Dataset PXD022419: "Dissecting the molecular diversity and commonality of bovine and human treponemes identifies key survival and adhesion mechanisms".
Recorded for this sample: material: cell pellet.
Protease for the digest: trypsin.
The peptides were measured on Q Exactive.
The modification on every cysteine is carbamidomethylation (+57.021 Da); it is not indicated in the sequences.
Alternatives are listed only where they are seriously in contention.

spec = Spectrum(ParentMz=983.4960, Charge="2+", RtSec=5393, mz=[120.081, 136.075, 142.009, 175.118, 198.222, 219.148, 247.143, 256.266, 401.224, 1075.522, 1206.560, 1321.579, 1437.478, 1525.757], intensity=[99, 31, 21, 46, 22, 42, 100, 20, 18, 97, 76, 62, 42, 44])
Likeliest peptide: FVATLLDMGEEIEELTR
Confidence in the match: fairly confident
Other candidates: nothing close
Modified residues: none
Chemical formula: C86H140N20O30S
Source protein: P-type Zn(2+) transporter (HMPREF9195_00295, A0AA87NNL1)
Position in protein: 167-183
Measured neutral mass: 1964.977 Da
Stretches of unproven order: F1-V2, A3-L6, D7-M8, G9-E11, I12-T16
Fragment matches: imm. F at 120.081; y1 at 175.118; a2 at 219.148; b2 at 247.143; y9 at 1075.522; b11 at 1206.560; y11 at 1321.579